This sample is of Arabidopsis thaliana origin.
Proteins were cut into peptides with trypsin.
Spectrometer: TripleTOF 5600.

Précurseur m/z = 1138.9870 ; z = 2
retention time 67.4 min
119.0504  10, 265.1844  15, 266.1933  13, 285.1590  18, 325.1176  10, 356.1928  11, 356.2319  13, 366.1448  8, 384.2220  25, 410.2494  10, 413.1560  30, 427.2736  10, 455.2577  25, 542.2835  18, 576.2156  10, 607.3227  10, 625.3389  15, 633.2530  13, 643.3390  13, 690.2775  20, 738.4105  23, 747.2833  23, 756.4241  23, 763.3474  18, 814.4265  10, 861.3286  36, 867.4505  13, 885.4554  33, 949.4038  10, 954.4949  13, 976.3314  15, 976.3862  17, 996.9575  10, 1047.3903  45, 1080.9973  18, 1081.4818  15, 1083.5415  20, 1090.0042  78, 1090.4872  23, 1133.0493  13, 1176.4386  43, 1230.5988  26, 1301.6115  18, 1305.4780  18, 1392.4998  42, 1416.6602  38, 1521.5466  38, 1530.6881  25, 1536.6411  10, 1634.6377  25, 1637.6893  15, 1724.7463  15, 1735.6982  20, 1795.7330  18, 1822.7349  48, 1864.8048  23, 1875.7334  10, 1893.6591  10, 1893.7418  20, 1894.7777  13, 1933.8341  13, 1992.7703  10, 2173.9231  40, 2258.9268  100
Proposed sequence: AAAAVASTLESEEADNGGGYS[Phospho]AR
Match probability: 0.65
Other contenders: AAAAVASTLESEEADNGGGY[Phospho]SAR - 0.35
Neutral mass: 2275.959 Da
Peaks accounted for, taking the likeliest candidate:
1090.00: precursor-H3PO4^2
1822.73: y17
1047.39: y10
1176.44: y11
1392.50: y13
1416.66: b15
1521.55: y14
861.33: y8
885.46: b10
413.16: y3
1230.60: b13
455.26: b6
384.22: b5
1530.69: b16
1634.64: y15
738.41: b9-H2O
747.28: y7
756.42: b9
1864.80: b20
1083.54: b12-H2O
1893.74: y18
1735.70: y16
285.16: b4
542.28: b7
763.35: y8-H3PO4
1301.61: b14
1305.48: y12
625.34: b8-H2O
1637.69: y16-H3PO4
1724.75: y17-H3PO4
356.23: a5
643.34: b8
867.45: b10-H2O
954.49: b11-H2O
1933.83: b21-H3PO4
1875.73: y18-H2O
576.22: y4
949.40: y10-H3PO4
1536.64: y15-H3PO4